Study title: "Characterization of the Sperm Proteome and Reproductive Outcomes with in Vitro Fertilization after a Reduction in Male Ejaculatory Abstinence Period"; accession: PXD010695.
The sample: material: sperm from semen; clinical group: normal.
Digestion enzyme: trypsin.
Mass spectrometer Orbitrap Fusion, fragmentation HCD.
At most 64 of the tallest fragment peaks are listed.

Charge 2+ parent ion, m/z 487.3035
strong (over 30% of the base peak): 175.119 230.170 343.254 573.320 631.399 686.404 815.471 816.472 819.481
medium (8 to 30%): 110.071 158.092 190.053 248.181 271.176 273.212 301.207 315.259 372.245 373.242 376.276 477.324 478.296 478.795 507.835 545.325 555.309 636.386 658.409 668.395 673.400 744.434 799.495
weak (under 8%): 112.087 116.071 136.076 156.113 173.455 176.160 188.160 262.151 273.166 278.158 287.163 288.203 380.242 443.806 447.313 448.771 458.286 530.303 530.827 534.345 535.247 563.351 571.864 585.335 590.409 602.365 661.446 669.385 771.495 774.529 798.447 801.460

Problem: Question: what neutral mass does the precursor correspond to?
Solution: The neutral mass is 972.592 Da, from (m/z − 1.00728) × 2.

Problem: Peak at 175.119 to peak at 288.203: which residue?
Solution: The difference is 113.084, which corresponds to leucine or isoleucine (L/I), residue mass 113.084.

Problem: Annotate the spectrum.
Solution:
175.119,y1 +R
288.203,y2 +L
602.365,y5 +NSL
673.400,y6 +A
301.207,b1 +(tmt)-A
372.245,b2 +A
573.320,b4 +NS
686.404,b5 +L
799.495,b6 +L
158.092,y1-NH3
271.176,y2-NH3
585.335,y5-NH3
555.309,b4-H2O
668.395,b5-H2O
273.212,a1
545.325,a4
658.409,a5
771.495,a6
478.296,prec-H2O^2
478.795,prec-NH3^2
112.087,immonium R-NH3
230.170,tag ion

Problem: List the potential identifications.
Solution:
  (tmt)-AANSLLR | highly likely

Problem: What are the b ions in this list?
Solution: b1, b2, b4, b5 and b6.

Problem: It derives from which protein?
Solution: Guanine nucleotide-binding protein-like 1 (GNL1, P36915), residues 501 to 507.

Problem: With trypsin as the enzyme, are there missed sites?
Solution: No, none.

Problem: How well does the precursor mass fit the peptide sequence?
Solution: Taking 487.3032 as the calculated m/z, the error equals +0.5 ppm.